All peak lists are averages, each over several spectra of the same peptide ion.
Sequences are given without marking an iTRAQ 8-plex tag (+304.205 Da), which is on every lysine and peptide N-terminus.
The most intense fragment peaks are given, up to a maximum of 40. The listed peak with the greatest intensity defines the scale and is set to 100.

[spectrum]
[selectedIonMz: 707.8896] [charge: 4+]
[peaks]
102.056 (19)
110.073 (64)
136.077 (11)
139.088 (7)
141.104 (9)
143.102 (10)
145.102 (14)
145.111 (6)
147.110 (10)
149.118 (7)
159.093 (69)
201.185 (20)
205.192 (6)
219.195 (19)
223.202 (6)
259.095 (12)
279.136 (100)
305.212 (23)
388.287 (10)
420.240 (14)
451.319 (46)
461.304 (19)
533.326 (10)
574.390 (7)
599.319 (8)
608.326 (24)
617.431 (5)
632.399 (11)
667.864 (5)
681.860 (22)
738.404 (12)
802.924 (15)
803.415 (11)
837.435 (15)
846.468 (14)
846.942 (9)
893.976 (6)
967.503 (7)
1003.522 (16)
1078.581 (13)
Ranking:
#1 DLVVDMTHFIESLEAIKPY, high, 99%
Modified residues: only the fixed ones
Formula: C116[13C]14H206N28[15N]2O37S
Share of listed intensity explained: 55%
Source protein: Fumarate reductase iron-sulfur subunit (frdB, P0AC47)
Location: 102-120
Species: Escherichia coli
Stretches of unproven order: V4-T7, S12-E14, A15-K17, P18-Y19
Assignments: 102.056: immonium E, 110.073: immonium H, 136.077: immonium Y, 279.136: y2, 305.212: whole tag, 420.240: b1, 533.326: b2, 599.319: b8-H2O++, 608.326: b8++, 617.431: AIK internal, 632.399: b3, 681.860: b9++, 738.404: b10++, 802.924: b11++, 803.415: b11++ 13C, 837.435: b12-H2O++, 893.976: b13-H2O++, 967.503: b14++, 1078.581: b7

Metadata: Sampled organism(s): Escherichia coli. Spectra were acquired by HCD fragmentation.